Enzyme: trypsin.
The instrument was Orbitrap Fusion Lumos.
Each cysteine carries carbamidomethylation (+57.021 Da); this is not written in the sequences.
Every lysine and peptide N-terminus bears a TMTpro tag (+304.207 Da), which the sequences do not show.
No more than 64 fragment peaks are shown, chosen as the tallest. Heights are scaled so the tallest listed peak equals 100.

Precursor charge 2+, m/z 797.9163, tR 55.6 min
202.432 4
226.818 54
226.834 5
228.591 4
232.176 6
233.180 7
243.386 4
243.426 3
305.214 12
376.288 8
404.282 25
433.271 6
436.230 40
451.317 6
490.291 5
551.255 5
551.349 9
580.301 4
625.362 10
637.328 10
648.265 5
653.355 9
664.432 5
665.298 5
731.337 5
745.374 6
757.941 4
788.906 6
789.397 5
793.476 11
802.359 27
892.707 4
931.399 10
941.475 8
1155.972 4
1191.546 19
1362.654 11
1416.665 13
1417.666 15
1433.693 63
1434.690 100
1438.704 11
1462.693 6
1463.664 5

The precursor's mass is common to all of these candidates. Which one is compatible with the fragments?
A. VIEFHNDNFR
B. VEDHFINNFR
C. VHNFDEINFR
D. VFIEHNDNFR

D.

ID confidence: very high
Fragment assignments: 305.214: intact tag | 376.288: a1 | 404.282: b1 | 436.230: y3 | 551.255: y4 | 551.349: b2 | 580.301: b7 2+ | 637.328: b8 2+ | 648.265: y5-NH3 | 664.432: b3 | 665.298: y5 | 788.906: p-H2O 2+ | 789.397: p-NH3 2+ | 793.476: b4 | 802.359: y6 | 931.399: y7 | 1191.546: y9